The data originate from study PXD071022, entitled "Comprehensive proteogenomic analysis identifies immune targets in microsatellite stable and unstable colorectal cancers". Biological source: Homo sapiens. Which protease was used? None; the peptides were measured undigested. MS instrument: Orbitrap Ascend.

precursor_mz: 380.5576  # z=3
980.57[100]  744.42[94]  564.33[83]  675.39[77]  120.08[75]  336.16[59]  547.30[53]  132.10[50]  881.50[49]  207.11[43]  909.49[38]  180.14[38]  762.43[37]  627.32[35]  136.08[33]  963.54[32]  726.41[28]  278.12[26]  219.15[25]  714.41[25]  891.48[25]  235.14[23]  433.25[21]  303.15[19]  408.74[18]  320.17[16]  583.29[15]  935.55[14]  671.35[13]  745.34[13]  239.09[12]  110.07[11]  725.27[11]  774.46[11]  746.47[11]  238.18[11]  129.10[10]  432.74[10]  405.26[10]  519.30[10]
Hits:
#1 RYLNKSFVL, probability 0.99
Chemical formula: C54H86N14O13
Theoretical neutral mass: 1138.6499 Da
Matched intensity: 47%
Backbone bonds with an ion: 7 of 8
Source protein: Ankyrin repeat and EF-hand domain-containing protein 1 (ANKEF1, Q9NU02)
Position in protein: 400-408
Precursor neutral mass: 1138.651 Da
Order not fixed by the main ion series: R1-Y2
Interpreted peaks: 120.08 (imm F) | 132.10 (y1) | 136.08 (imm Y) | 303.15 (b2-NH3) | 320.17 (b2) | 405.26 (a3) | 433.25 (b3) | 519.30 (a4) | 547.30 (b4) | 675.39 (b5) | 744.42 (b6-H2O) | 762.43 (b6) | 881.50 (a7) | 891.48 (b7-H2O) | 909.49 (b7)